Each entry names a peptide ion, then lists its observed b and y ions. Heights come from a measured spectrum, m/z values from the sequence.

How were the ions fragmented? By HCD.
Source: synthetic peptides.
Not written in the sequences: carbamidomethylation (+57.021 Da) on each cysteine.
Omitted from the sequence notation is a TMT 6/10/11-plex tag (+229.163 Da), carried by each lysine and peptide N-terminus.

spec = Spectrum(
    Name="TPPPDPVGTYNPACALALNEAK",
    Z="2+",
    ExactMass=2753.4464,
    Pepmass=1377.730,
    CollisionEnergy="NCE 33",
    mz_values=[331.2179,376.2757,428.2707,447.3128,525.3234,576.3555,690.3984,737.4031,803.4824,874.5195,933.5243,987.6036,990.5458,1009.5325,1058.6407,1091.5934,1115.5724,1164.0988,1212.6251,1218.6714,1254.6567,1289.7085,1368.6997,1386.7612,1500.8042,1663.8676,1821.9366],
    intensity_values=[509,150,20,130,10,70,150,519,110,130,50,60,10,130,50,10,60,310,999,50,20,10,90,160,40,20,20],
    ann=["b1","y1","b2","y2","b3","y3","y4","b5","y5","y6","b7","y7","b8","y17^2","y8","b9","y19^2","y20^2","y21^2","y9","b10","y10","b11","y11","y12","y13","y15"]
)

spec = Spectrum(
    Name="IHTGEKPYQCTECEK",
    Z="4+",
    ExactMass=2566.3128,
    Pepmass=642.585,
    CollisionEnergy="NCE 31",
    mz_values=[343.2543,376.2757,504.9573,505.3183,562.8450,665.3490,756.9324,794.3916],
    intensity_values=[500,500,500,500,999,999,500,250],
    ann=["b1","y1","b9^3","y2","b6^2","y3","b9^2","y4"]
)

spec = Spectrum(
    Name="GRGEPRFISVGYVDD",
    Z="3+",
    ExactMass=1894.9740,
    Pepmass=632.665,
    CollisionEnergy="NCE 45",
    mz_values=[134.0448,222.1500,249.0717,287.1917,315.1821,441.7590,443.2928,500.3142,515.2932,571.8352,615.3513,629.3568,664.8854,693.3962,774.9279],
    intensity_values=[639,70,629,90,240,270,130,90,130,110,390,709,320,999,90],
    ann=["y1","b2^2","y2","b1","b4^2","b6^2","b2","b3","b7^2","b8^2","b9^2","b4","b10^2","b11^2","b12^2"]
)

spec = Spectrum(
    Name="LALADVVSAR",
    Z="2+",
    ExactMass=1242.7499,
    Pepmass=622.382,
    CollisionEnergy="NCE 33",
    mz_values=[175.1190,246.1561,333.1881,343.2543,414.2914,432.2565,527.3754,531.3250,598.4125,646.3519,713.4395,717.3890,812.5079,830.4730,901.5101,911.5764,998.6083,1069.6455],
    intensity_values=[420,50,50,529,280,30,190,999,80,70,679,100,160,100,240,100,50,20],
    ann=["y1","y2","y3","b1","b2","y4","b3","y5","b4","y6","b5","y7","b6","y8","y9","b7","b8","b9"]
)

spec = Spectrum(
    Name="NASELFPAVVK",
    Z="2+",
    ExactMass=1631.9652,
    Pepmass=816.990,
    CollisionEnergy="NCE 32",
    mz_values=[344.2131,376.2757,415.2502,475.3441,502.2823,574.4125,631.3249,645.4497,742.5024,744.4089,889.5709,891.4774,988.5301,1002.6549,1059.5673,1131.6975,1158.6356,1218.7295,1257.7041,1289.7666],
    intensity_values=[230,490,190,330,140,140,500,60,999,619,290,759,20,130,120,60,130,100,90,60],
    ann=["b1","y1","b2","y2","b3","y3","b4","y4","y5","b5","y6","b6","b7","y7","b8","y8","b9","y9","b10","y10"]
)

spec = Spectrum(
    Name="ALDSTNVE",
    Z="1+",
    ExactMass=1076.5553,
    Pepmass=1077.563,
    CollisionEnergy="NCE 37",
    mz_values=[301.2073,414.2914,529.3184,616.3503,717.3980,831.4410,930.5094],
    intensity_values=[629,280,999,240,170,370,50],
    ann=["b1","b2","b3","b4","b5","b6","b7"]
)

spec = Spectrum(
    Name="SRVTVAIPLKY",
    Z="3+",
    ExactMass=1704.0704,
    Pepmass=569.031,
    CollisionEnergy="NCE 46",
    mz_values=[182.0812,237.1553,317.2022,337.2133,386.7476,422.2661,473.3033,478.8082,539.3391,572.3718,652.4232,673.4194,749.4759,772.4879,843.5250,956.6090],
    intensity_values=[40,190,60,370,340,579,160,70,989,50,649,220,999,699,979,210],
    ann=["y1","b2^2","b1","b4^2","b5^2","b6^2","b2","b7^2","y2","b3","y3","b4","y4","b5","b6","b7"]
)

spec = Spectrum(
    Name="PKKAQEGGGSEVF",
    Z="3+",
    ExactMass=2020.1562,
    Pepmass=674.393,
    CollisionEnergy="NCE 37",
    mz_values=[166.0863,265.1547,521.3730,556.8916,620.9208,684.4809,685.4421,713.9529,742.4636,770.9744,814.4904,879.0117,928.5459],
    intensity_values=[350,100,40,40,100,10,120,60,70,190,370,999,90],
    ann=["y1","y2","b3^2","b4^2","b5^2","b2","b6^2","b7^2","b8^2","b9^2","b10^2","b11^2","b12^2"]
)

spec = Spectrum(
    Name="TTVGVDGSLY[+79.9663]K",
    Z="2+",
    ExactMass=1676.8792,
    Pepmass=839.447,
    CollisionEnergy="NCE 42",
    mz_values=[331.2179,376.2757,432.2656,531.3340,588.3555,619.3054,687.4238,732.3895,802.4508,819.4215,859.4723,876.4429,946.5043,991.4699,1059.5884,1090.5383,1147.5598,1246.6282,1302.6180],
    intensity_values=[819,719,999,400,579,260,170,110,410,80,100,320,150,100,50,20,100,20,20],
    ann=["b1","y1","b2","b3","b4","y2","b5","y3","b6","y4","b7","y5","b8","y6","b9","y7","y8","y9","b10"]
)